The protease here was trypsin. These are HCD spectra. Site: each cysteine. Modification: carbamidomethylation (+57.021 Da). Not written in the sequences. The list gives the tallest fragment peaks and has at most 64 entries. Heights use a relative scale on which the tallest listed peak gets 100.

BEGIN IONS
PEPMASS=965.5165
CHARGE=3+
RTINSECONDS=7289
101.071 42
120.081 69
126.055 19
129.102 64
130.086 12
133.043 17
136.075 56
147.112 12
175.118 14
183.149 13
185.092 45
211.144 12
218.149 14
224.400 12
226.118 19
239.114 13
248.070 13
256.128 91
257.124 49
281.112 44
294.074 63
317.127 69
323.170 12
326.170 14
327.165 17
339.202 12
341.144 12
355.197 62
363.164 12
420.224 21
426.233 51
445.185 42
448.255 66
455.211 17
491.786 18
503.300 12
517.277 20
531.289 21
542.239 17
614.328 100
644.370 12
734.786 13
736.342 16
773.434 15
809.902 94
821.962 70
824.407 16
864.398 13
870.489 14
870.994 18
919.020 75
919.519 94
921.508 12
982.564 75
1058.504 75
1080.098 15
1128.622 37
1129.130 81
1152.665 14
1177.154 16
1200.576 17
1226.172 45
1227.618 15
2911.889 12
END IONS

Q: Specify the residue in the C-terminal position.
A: Lysine (K)

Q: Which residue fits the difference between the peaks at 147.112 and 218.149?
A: Spacing 71.037 -> alanine (A), residue mass 71.037.

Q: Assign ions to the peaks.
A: y1 +K (147.11); y2 +A (218.15); y5 +QNA (531.29); y6 +I (644.37); y9 +PQI (982.56); y9++ (491.79); y11 +GL (1152.67); y15++ (773.43); y16++ +P (821.96); y17++ +P (870.49); y18++ +P (919.02); y21++ +PPQ (1080.10); y22++ +P (1128.62); y23++ +P (1177.15); b3 +GMQ (317.13); b4 +Q (445.19); b5 +P (542.24); b7 +PP (736.34); b10 +PPQ (1058.50); y1-H2O (129.10); y1-NH3 (130.09); int. QAG (257.12); int. QPP (323.17); int. LPQ (339.20); int. QPPP (420.22); int. PPPPQ (517.28); int. PPPPPQ (614.33); Q immonium (101.07); y17++ M+1 (870.99); y18++ M+1 (919.52); y22++ M+1 (1129.13)

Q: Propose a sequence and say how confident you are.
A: {"GMQQPPPPPQPPPPPQAGLPQIIQNAAK": "99%"}